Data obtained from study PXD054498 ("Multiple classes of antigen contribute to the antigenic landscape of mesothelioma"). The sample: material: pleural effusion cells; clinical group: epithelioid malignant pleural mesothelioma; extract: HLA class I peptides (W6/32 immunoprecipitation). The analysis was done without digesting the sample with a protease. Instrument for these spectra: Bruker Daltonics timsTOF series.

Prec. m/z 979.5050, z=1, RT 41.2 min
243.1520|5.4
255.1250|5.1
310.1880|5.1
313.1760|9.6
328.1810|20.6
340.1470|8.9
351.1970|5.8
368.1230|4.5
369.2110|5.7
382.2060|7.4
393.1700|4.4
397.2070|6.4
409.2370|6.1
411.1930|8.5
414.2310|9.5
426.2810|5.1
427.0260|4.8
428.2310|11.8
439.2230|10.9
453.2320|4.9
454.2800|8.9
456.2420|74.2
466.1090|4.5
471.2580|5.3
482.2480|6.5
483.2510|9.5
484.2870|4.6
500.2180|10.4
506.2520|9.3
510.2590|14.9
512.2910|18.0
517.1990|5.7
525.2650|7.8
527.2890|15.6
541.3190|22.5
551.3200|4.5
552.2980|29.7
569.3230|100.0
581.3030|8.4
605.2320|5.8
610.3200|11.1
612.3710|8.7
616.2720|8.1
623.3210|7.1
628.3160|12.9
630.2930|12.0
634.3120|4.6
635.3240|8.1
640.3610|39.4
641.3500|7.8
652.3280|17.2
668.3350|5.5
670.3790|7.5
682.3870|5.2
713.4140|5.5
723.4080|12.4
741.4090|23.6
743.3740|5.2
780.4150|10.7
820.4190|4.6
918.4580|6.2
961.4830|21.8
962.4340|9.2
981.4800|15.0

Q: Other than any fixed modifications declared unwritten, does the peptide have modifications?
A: Nope.

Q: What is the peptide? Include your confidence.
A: DVIQLATGY
Assignment confidence: confident

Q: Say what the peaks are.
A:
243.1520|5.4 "n/a"
255.1250|5.1 "n/a"
310.1880|5.1 "n/a"
313.1760|9.6 "n/a"
328.1810|20.6 "b(3)"
340.1470|8.9 "y(3)"
351.1970|5.8 "n/a"
368.1230|4.5 "n/a"
369.2110|5.7 "n/a"
382.2060|7.4 "n/a"
393.1700|4.4 "y(4)-H2O"
397.2070|6.4 "n/a"
409.2370|6.1 "n/a"
411.1930|8.5 "n/a"
414.2310|9.5 "int(QLAT)"
426.2810|5.1 "n/a"
427.0260|4.8 "n/a"
428.2310|11.8 "n/a"
439.2230|10.9 "b(4)-NH3"
453.2320|4.9 "n/a"
454.2800|8.9 "n/a"
456.2420|74.2 "b(4)"
466.1090|4.5 "n/a"
471.2580|5.3 "n/a"
482.2480|6.5 "n/a"
483.2510|9.5 "n/a"
484.2870|4.6 "n/a"
500.2180|10.4 "n/a"
506.2520|9.3 "y(5)-H2O"
510.2590|14.9 "n/a"
512.2910|18.0 "n/a"
517.1990|5.7 "n/a"
525.2650|7.8 "n/a"
527.2890|15.6 "n/a"
541.3190|22.5 "n/a"
551.3200|4.5 "b(5)-H2O"
552.2980|29.7 "b(5)-NH3"
569.3230|100.0 "b(5)"
581.3030|8.4 "n/a"
605.2320|5.8 "n/a"
610.3200|11.1 "n/a"
612.3710|8.7 "a(6)"
616.2720|8.1 "n/a"
623.3210|7.1 "n/a"
628.3160|12.9 "n/a"
630.2930|12.0 "n/a"
634.3120|4.6 "y(6)-H2O"
635.3240|8.1 "n/a"
640.3610|39.4 "b(6)"
641.3500|7.8 "n/a"
652.3280|17.2 "y(6)"
668.3350|5.5 "n/a"
670.3790|7.5 "n/a"
682.3870|5.2 "n/a"
713.4140|5.5 "a(7)"
723.4080|12.4 "b(7)-H2O"
741.4090|23.6 "b(7)"
743.3740|5.2 "n/a"
780.4150|10.7 "b(8)-H2O"
820.4190|4.6 "n/a"
918.4580|6.2 "n/a"
961.4830|21.8 "precursor-H2O"
962.4340|9.2 "n/a"
981.4800|15.0 "n/a"

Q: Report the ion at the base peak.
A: m/z 569.3230 is labelled b(5), which refers to the first 5 residues (DVIQL), charge 1+.